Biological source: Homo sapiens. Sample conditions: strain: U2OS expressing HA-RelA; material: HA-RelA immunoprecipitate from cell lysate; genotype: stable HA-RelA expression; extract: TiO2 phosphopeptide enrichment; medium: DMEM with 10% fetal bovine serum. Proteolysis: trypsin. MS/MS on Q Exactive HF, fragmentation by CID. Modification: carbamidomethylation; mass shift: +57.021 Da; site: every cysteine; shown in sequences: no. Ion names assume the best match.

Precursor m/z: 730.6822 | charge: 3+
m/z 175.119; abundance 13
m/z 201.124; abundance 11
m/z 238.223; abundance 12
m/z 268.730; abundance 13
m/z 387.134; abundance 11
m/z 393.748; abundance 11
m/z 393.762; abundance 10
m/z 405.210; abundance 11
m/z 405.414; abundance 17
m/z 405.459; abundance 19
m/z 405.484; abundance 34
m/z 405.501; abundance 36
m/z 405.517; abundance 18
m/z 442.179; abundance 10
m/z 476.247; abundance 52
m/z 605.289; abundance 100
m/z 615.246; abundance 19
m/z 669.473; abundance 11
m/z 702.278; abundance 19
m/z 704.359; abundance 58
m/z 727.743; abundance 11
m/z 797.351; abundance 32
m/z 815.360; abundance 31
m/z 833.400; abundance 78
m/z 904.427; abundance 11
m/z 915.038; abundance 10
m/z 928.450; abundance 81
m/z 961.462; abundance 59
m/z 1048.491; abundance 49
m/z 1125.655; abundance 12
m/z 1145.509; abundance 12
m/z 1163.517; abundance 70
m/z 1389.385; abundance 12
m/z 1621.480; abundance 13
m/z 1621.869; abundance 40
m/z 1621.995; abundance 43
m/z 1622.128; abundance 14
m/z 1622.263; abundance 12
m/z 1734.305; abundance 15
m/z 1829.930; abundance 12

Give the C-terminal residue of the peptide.
Residue: arginine (R).

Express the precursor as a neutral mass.
2189.025 Da, the result of (m/z minus 1.00728) times 3.

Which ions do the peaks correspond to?
175.119 y1, 387.134 internal-PEC, 405.210 y3, 476.247 y4, 605.289 y5, 615.246 internal-PECLD, 702.278 b6, 704.359 y6, 797.351 b7-H2O, 815.360 b7, 833.400 y7, 928.450 b8, 961.462 y9, 1048.491 y10, 1145.509 y11-H2O, 1163.517 y11

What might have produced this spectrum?
SPECLDLLVDSGAEVEATER (confidence 99%)

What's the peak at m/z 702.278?
The ion observed at m/z 702.278 is b6. It represents the first 6 residues (SPECLD), charge 1+.

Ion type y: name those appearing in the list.
y1, y3, y4, y5, y6, y7, y9, y10 and y11.

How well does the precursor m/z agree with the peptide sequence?
Using the theoretical m/z of 730.6792, one obtains an error of +4.1 ppm.

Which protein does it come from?
Nuclear factor NF-kappa-B p100 subunit (NFKB2, Q00653), residues 612 to 631.